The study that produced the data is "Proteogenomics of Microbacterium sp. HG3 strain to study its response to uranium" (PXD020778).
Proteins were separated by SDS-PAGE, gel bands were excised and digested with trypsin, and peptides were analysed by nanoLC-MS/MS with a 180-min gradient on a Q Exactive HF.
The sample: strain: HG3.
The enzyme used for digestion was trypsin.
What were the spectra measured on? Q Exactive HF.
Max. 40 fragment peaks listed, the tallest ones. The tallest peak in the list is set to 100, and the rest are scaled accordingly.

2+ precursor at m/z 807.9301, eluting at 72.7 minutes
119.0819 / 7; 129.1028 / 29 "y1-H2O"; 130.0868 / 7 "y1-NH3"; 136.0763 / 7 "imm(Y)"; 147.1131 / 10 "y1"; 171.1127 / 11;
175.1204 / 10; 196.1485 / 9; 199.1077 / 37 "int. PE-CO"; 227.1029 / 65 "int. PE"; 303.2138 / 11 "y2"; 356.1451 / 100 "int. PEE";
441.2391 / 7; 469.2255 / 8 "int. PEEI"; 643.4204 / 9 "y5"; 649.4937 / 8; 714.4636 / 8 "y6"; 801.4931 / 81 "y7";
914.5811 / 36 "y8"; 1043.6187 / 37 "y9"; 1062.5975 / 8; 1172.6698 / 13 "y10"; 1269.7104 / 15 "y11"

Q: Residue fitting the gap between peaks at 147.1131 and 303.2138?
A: The residue matching the gap of 156.1007 is arginine (R), residue mass 156.1011.

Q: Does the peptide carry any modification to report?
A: Yes, the peptide bears cyclisation to pyroglutamate on the N-terminus.

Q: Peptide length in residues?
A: 14 residues long.

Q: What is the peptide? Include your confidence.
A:
1) [Gln->pyro-Glu]-QYAPEEISAQVLRK, 99%

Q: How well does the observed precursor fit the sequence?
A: The calculated m/z is 807.9279, so the error is +2.7 ppm.

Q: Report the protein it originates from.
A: Chaperone protein DnaK (dnaK_1, A0A4Y4B509, Microbacterium maritypicum), residues 107 to 120.